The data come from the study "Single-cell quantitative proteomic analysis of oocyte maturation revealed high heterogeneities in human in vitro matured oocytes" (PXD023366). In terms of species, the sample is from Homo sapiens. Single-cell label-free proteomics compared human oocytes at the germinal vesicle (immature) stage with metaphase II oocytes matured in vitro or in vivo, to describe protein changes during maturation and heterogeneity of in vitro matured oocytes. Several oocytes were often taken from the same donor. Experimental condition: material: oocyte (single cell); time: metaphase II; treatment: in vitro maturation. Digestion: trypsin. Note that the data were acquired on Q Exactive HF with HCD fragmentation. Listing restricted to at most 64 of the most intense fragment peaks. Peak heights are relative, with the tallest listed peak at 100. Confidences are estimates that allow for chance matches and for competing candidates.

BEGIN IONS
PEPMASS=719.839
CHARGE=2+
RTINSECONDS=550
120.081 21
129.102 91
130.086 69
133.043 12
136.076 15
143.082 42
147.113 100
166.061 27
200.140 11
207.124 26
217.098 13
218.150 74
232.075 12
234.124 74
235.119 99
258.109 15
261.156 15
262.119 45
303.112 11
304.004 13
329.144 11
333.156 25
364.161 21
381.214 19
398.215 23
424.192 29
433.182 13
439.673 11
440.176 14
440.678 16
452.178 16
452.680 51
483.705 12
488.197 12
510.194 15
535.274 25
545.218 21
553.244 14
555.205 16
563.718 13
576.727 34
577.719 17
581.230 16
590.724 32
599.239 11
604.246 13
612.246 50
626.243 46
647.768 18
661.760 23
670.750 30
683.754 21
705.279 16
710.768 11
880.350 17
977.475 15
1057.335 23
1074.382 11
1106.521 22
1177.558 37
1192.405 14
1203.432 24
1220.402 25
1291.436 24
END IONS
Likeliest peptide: NFAEEEAIHHNK (0.99)
Modified residues: none | Formula: C62H91N19O21 | Protein: L-lactate dehydrogenase A-like 6A (LDHAL6A, Q6ZMR3) | Residues: 11-22 | Organism: Homo sapiens
Peak identities:
immonium F 120.081
y1-H2O 129.102
y1-NH3 130.086
y1 147.113
a2 234.124
y2 261.156
b2 262.119
b3 333.156
y3 398.215
y4 535.274
y8 977.475
y9 1106.521
y10 1177.558